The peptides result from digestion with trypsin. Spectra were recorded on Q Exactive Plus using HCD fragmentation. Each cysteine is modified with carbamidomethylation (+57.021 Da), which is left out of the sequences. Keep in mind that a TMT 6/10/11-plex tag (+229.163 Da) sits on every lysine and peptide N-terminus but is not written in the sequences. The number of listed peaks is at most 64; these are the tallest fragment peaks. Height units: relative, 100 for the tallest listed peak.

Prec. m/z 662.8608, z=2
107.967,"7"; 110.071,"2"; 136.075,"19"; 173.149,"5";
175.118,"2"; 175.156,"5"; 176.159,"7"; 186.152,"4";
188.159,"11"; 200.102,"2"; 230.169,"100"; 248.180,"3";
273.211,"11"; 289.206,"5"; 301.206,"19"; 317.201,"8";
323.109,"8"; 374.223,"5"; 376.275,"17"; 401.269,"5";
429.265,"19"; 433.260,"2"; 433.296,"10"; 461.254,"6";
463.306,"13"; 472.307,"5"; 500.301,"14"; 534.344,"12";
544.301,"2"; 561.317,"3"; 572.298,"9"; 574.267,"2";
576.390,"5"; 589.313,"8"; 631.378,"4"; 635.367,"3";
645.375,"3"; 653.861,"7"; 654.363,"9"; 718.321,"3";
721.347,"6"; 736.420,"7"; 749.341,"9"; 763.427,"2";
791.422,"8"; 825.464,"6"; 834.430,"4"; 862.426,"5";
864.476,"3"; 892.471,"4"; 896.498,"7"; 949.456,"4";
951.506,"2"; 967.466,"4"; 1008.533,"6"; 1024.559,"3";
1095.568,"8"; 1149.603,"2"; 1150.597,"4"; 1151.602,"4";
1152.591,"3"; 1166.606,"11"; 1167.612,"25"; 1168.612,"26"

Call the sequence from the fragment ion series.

The neutral mass of the precursor (m/z 662.8608, 2+) is 1323.707 Da.

Stepping through the y ions from the C-terminus, beginning from water plus a proton (19.018):
y1 376.275: +357.257 = K(+229.16)
y2 463.306: +87.031 = S
y3 576.390: +113.084 = L/I
y4 736.420: +160.030 = C(+57.02)
y5 864.476: +128.056 = Q
y6 951.506: +87.030 = S
y7 1008.533: +57.027 = G
Between the last y ion and the whole peptide (MH+): 316.18 = S with the terminal +229.16

b series, N-terminal end first, starting from the mass of a proton (1.007):
b1 317.201: +316.194 = S with the terminal +229.16
b2 374.223: +57.022 = G
b3 461.254: +87.031 = S
b4 589.313: +128.059 = Q
b5 749.341: +160.028 = C(+57.02)
b6 862.426: +113.085 = L/I
b7 949.456: +87.030 = S
Last b -> MH+ - H2O (whole peptide): 357.25 = K(+229.16)

The peptide matched here is SGSQCLSK; its mass is calculated as 1323.722 Da. The mass differences alone cannot distinguish L from I.

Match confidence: 90%
Fragment matches: intact tag = 230.169; a1+ = 289.206; b1+ = 317.201; b2+ = 374.223; y1+ = 376.275; a3+ = 433.260; b3+ = 461.254; y2+ = 463.306; a4+ = 561.317; y3+ = 576.390; b4+ = 589.313; precursor-H2O++ = 653.861; precursor-H2O++ isotope = 654.363; a5+ = 721.347; y4+ = 736.420; b5+ = 749.341; a6+ = 834.430; b6+ = 862.426; y5+ = 864.476; b7+ = 949.456; y6+ = 951.506; y7+ = 1008.533